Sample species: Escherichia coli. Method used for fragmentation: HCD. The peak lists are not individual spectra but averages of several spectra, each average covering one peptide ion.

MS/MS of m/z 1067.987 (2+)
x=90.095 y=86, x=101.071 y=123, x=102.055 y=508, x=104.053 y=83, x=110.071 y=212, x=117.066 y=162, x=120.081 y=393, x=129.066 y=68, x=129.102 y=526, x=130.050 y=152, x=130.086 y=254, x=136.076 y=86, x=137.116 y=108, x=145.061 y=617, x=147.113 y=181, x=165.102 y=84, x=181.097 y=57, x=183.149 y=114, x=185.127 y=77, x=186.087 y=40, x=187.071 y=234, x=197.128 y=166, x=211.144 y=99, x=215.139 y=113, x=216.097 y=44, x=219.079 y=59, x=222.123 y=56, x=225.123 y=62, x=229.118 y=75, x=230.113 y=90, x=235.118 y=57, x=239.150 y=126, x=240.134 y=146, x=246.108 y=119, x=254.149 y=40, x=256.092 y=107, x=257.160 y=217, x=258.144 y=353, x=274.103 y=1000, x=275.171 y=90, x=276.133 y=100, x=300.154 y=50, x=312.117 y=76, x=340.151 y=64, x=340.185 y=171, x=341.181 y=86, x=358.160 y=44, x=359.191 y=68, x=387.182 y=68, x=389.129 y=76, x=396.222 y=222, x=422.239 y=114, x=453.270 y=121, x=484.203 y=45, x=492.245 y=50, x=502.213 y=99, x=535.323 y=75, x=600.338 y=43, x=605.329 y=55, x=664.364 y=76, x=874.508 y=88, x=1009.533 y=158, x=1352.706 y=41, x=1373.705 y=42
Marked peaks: 101.071 -> imm Q, 102.055 -> imm E, 104.053 -> imm M, 117.066 -> a2, 120.081 -> imm F, 129.102 -> y1-18, 130.086 -> y1-17, 136.076 -> imm Y, 145.061 -> b2, 147.113 -> y1, 183.149 -> internal-PI-28, 187.071 -> internal-GE, 211.144 -> internal-PI, 229.118 -> internal-ID, 246.108 -> a3, 256.092 -> b3-18, 257.160 -> y2-18, 258.144 -> y2-17, 274.103 -> b3, 275.171 -> y2, 276.133 -> internal-FQ, 300.154 -> internal-GEI, 340.151 -> internal-EID-18, 340.185 -> internal-PIE, 358.160 -> internal-EID, 359.191 -> a4, 387.182 -> b4, 422.239 -> y3, 453.270 -> internal-PIEL, 484.203 -> b5-18, 502.213 -> b5, 535.323 -> y4, 600.338 -> internal-PIELF, 664.364 -> y5, 874.508 -> y7
Best candidate: SGEIDM[Oxidation]TYNSM[Oxidation]PIELFQK
Est. probability: 99%
Monoisotopic mass: 2133.9599 Da
Matched intensity: 71%
Order taken from the database: S1-G2, M6-M11, P12-I13